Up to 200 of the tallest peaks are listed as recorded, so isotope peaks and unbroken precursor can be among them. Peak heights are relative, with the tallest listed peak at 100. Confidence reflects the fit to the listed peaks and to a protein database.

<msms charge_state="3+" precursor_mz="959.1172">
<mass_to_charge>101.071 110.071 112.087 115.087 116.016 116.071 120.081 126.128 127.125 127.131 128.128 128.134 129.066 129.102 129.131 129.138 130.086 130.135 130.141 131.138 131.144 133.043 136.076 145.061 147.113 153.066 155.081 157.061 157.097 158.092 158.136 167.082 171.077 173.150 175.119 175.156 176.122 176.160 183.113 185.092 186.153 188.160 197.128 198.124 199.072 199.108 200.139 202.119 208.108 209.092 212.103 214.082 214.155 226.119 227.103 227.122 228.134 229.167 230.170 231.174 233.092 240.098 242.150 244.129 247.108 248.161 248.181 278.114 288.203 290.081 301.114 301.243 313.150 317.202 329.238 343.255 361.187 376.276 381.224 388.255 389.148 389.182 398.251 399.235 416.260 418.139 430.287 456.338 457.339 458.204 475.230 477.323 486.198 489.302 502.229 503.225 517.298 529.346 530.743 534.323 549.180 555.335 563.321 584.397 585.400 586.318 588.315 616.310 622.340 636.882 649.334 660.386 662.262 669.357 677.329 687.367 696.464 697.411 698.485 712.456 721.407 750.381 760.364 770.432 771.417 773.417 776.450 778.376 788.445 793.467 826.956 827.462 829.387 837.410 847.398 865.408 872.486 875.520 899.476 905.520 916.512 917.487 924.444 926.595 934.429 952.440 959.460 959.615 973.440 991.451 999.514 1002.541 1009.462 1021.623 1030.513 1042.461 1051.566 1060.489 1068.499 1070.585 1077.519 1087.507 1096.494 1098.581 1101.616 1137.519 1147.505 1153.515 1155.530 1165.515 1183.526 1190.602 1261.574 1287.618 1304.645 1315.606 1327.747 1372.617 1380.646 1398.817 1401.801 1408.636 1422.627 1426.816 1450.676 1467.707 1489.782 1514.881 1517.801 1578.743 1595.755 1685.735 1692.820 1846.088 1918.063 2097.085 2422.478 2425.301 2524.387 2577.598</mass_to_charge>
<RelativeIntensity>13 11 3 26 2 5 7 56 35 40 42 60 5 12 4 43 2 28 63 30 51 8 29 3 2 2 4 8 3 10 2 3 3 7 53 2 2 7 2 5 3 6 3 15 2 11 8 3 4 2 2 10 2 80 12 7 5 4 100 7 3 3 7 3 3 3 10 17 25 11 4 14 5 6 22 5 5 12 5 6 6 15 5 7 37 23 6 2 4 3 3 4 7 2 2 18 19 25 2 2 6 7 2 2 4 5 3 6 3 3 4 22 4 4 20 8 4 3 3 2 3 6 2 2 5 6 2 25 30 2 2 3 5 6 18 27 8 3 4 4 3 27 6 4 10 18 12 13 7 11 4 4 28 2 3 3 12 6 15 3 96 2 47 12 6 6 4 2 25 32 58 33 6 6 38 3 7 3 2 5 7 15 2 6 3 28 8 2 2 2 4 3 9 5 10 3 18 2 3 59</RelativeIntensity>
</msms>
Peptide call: (+229.16)-WTC(+57.02)TSSGSSPQYNIC(+57.02)EQMIQIR (0.99)
Theoretical neutral mass: 2874.3302 Da | Error: -0.1 ppm | Bond coverage: 20 of 21 | Neutral mass: 2874.330 Da | Stretches of unproven order: W1-T2
Ion assignments: Q immonium at 101.071, R-NH3 immonium at 112.087, tag reporter at 126.128, tag reporter at 127.125, tag reporter at 127.131, tag reporter at 128.128, tag reporter at 128.134, tag reporter at 129.131, tag reporter at 129.138, tag reporter at 130.135, tag reporter at 130.141, tag reporter at 131.138, tag reporter at 131.144, C(cam) immonium at 133.043, Y immonium at 136.076, internal SG at 145.061, internal SP-CO at 157.097, y1-NH3 at 158.092, internal SP-H2O at 167.082, y1 at 175.119, y1 13C at 176.122, internal SP at 185.092, internal PQ-CO at 198.124, internal NI-CO at 200.139, internal IQ-CO at 214.155, internal PQ at 226.119, internal PQ 13C at 227.122, internal NI at 228.134, tag ion at 230.170, tag ion 13C at 231.174, internal IQ at 242.150, internal YN at 278.114, y2 at 288.203, internal C(+57.02)E at 290.081, internal SPQ at 313.150, a1 at 388.255, internal EQM at 389.148, internal PQY at 389.182, y3-H2O at 398.251, y3-NH3 at 399.235, y3 at 416.260, internal C(+57.02)EQ at 418.139, a2 at 489.302, internal EQMI at 502.229, internal PQYN at 503.225, b2 at 517.298, y4 at 529.346, internal C(+57.02)EQM at 549.180, internal PQYNI at 616.310, a3 at 649.334, y5 at 660.386, b3 at 677.329, a4 at 750.381, b4-H2O at 760.364, y6-NH3 at 771.417, b4 at 778.376, y6 at 788.445, a5 at 837.410, b5-H2O at 847.398, b5 at 865.408, y7-H2O at 899.476, y7 at 917.487, a6 at 924.444, b6-H2O at 934.429, b6 at 952.440, b7-H2O at 991.451, b7 at 1009.462, y8-NH3 at 1060.489, a8 at 1068.499, y8 at 1077.519, b8 at 1096.494, a9 at 1155.530, b9-H2O at 1165.515, b9 at 1183.526, y9 at 1190.602, y10-NH3 at 1287.618, y10 at 1304.645, a11 at 1380.646, b11 at 1408.636, y11-NH3 at 1450.676, y11 at 1467.707, y12-NH3 at 1578.743, y12 at 1595.755, b13 at 1685.735, y13 at 1692.820

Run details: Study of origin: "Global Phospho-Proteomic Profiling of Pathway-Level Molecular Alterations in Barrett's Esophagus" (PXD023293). Source species: Homo sapiens. Sample conditions: material: esophageal biopsy; multiplexed: Barrett's esophagus, paired adjacent normal and non-Barrett's control biopsies. Proteolysis: trypsin. Instrument: Q Exactive HF-X. Multiply charged fragments may be listed at their singly charged m/z, since the data were charge-deconvoluted.